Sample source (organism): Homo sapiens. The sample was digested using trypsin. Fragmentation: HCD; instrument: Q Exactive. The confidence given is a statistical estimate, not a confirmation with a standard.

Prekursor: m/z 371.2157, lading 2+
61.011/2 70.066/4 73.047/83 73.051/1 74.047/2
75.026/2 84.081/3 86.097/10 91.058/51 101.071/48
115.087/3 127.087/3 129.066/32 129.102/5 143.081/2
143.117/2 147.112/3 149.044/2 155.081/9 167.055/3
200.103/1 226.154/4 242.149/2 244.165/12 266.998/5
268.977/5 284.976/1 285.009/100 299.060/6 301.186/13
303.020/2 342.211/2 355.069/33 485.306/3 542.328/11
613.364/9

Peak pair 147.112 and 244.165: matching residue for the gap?
The interval measures 97.053 and matches proline (P), residue mass 97.053.

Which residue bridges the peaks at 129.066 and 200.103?
The interval measures 71.037 and matches alanine (A), residue mass 71.037.

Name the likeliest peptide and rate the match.
GAAGIAGPK (confidence 0.99)

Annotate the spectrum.
immonium P at 70.066; immonium K-NH3 at 84.081; immonium L/I at 86.097; a2 at 101.071; b2 at 129.066; y1-H2O at 129.102; y1 at 147.112; b3 at 200.103; y2-H2O at 226.154; internal AGI at 242.149; y2 at 244.165; y3 at 301.186; y5 at 485.306; y6 at 542.328; y7 at 613.364

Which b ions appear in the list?
b2 and b3.

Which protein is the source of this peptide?
Collagen alpha-1(II) chain (COL2A1, P02458), residues 756 to 764.